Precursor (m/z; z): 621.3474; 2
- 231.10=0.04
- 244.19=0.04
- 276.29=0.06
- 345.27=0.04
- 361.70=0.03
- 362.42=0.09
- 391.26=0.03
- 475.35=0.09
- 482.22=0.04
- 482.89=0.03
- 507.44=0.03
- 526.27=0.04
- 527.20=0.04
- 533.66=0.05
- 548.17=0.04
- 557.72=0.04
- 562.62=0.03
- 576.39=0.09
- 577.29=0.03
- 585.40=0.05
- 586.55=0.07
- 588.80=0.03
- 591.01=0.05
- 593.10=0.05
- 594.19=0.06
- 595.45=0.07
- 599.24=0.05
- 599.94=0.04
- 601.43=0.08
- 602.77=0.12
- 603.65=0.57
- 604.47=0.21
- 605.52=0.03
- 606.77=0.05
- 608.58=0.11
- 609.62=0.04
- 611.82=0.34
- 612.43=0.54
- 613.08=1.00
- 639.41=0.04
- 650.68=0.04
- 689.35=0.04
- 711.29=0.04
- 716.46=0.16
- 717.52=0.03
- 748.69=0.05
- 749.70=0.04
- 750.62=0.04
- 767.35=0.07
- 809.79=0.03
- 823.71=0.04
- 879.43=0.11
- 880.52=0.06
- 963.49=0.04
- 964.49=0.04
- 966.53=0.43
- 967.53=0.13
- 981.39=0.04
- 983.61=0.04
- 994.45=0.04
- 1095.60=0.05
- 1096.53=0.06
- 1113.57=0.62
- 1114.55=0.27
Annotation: y3 +NTK at 362.42, y4 +L at 475.35, y5 +Q at 603.65, y6 +I at 716.46, y7 +Y at 879.43, y8 +S at 966.53, y9 +F at 1113.57, b2 +KF at 276.29, b4 +SY at 526.27, b5 +I at 639.41, b6 +Q at 767.35, b8 +LN at 994.45, y2-NH3 at 231.10, y5-H2O at 585.40, y9-NH3 at 1096.53, prec-H2O++ at 612.43, y5 isotope at 604.47, y6 isotope at 717.52, y8 isotope at 967.53, y9 isotope at 1114.55
Peptide matches:
1) KFSYIQLNTK - very strong, 99%
Theoretical neutral mass: 1240.6816 Da | Explained intensity: 52% | Bond coverage: 8 of 9 | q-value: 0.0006 | Order not fixed by the main ion series: T9-K10

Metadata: The study's record names Bathymodiolus thermophilus and Bathymodiolus azoricus. Conditions of this sample: material: gill tissue. Digestion protease: trypsin. Fragment tolerance: 0.5 m/z.